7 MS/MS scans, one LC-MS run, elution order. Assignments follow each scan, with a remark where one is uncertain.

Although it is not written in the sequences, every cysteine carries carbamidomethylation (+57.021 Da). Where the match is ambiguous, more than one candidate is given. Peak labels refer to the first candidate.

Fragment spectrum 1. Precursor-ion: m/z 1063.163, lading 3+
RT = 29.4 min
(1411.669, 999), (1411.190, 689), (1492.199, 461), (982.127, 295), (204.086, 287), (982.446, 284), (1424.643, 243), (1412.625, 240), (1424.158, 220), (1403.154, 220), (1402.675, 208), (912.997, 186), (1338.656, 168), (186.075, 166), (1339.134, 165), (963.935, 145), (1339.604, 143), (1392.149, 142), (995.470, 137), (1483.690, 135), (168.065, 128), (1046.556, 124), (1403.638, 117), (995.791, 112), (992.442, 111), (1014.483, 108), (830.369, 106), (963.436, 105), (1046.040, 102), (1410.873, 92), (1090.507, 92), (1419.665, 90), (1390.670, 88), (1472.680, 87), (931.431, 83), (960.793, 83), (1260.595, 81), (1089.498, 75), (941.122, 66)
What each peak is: no ion series assigned
Ranking: unknown

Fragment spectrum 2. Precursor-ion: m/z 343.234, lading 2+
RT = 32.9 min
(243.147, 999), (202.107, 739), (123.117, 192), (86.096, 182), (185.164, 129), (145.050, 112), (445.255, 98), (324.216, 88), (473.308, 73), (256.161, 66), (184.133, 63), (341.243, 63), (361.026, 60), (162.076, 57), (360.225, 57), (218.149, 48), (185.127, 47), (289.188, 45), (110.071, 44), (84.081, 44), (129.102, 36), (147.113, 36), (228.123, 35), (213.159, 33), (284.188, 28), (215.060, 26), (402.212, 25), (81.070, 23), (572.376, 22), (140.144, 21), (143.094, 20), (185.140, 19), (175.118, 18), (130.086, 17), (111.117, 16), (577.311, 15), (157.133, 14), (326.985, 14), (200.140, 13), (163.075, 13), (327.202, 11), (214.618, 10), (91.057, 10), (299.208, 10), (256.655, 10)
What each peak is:
y1 +K 147.113
y2 +A 218.149
y3 +A 289.188
y4 +A 360.225
y5 +I 473.308
y6 +V 572.376
b2 +LV 213.159
y1-18 129.102
y1-17 130.086
y2-18 200.140
a2 185.164
immonium K-17 84.081
immonium L/I 86.096
Ranking:
#1 LVIAAAK (highly likely, 90%)
Elemental formula: C32H60N8O8 | Monoisotopic mass: 684.4534 Da

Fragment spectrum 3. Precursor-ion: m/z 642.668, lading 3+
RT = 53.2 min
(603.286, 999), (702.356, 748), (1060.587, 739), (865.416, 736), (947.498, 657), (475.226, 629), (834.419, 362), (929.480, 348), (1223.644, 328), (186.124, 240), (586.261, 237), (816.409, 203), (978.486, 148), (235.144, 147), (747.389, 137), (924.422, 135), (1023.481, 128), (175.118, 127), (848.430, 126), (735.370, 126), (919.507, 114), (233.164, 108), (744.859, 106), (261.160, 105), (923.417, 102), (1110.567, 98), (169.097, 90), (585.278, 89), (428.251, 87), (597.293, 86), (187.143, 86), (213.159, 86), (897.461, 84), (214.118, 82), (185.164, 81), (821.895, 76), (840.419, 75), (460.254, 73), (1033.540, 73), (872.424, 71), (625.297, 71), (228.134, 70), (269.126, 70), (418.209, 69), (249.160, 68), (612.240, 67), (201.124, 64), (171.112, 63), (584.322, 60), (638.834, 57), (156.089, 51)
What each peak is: no ion series assigned
Ranking: unknown

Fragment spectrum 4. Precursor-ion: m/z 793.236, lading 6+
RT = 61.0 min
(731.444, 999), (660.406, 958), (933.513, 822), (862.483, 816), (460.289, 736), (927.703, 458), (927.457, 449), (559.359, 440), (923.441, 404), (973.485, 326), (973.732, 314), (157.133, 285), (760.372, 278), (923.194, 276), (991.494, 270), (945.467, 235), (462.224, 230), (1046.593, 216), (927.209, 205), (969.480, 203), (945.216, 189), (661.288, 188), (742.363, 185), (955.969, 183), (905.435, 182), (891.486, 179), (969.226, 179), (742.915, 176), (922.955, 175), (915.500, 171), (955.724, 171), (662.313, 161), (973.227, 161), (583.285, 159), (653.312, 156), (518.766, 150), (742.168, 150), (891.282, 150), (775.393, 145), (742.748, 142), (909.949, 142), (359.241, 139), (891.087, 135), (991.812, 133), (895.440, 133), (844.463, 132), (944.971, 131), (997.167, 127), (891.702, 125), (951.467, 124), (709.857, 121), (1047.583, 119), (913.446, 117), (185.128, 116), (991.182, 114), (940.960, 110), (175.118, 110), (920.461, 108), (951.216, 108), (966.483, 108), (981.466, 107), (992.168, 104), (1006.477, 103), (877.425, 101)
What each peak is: no ion series assigned
Ranking: not identified

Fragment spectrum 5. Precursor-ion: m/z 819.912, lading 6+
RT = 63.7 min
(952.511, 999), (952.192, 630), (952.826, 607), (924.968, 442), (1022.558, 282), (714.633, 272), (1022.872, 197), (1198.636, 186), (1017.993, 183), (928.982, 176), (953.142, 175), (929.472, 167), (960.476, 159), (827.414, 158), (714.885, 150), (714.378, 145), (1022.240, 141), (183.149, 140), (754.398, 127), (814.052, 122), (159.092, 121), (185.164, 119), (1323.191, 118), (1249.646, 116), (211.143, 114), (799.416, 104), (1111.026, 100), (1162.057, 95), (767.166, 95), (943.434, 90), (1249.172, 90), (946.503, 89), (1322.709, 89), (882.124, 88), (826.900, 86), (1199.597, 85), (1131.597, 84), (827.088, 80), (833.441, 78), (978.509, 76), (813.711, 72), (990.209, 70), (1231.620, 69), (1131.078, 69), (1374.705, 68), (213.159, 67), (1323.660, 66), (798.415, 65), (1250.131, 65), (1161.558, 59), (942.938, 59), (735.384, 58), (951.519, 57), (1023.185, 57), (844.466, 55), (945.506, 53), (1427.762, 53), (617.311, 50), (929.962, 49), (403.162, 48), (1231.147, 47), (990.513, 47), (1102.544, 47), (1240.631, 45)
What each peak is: no ion series assigned
Ranking: unknown

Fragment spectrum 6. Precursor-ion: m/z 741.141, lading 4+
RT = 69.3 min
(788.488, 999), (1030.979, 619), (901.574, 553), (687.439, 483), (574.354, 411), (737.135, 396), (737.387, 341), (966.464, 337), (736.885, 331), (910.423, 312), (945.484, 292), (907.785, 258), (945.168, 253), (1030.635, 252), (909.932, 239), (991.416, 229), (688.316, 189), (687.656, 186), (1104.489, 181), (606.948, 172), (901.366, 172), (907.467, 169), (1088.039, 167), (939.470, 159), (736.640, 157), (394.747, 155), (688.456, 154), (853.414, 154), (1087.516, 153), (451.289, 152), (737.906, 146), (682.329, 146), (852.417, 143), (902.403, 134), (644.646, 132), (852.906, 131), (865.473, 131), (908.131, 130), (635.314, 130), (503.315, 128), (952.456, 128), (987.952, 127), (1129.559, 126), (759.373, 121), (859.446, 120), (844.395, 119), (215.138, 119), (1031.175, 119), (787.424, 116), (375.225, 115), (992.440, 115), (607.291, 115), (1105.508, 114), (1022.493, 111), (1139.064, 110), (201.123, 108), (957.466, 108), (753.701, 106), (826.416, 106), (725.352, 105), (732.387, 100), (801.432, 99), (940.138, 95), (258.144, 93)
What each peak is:
y5 687.439
y6 +T 788.488
y6(2+) 394.747
y7 +I 901.574
y7(2+) 451.289
b17-17(2+) 1022.493
Ranking:
#1 WLYGSLPWTNCLPNTEKITRQKQK (less likely, 35%)

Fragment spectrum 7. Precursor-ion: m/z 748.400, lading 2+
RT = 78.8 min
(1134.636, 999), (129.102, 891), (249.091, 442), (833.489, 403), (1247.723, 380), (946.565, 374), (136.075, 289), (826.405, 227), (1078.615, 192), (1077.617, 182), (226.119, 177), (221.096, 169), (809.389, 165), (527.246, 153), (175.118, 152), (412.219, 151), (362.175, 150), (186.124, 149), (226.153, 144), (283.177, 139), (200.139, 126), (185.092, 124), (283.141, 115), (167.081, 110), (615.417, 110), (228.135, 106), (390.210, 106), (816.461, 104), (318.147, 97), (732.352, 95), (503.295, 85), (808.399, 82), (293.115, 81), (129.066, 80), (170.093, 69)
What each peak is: no ion series assigned
Ranking: none found

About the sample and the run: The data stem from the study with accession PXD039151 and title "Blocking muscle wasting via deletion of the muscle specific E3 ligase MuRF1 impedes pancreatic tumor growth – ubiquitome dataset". Taxon: Mus musculus. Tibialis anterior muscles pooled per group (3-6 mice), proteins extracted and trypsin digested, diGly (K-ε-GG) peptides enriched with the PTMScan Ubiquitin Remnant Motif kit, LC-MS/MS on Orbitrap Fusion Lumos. The sample: material: tibialis anterior muscle (pooled); extract: diGly (K-ε-GG) ubiquitin remnant peptide enrichment. enzyme=trypsin. For these measurements the instrument was Orbitrap Fusion Lumos and fragmentation was done by HCD.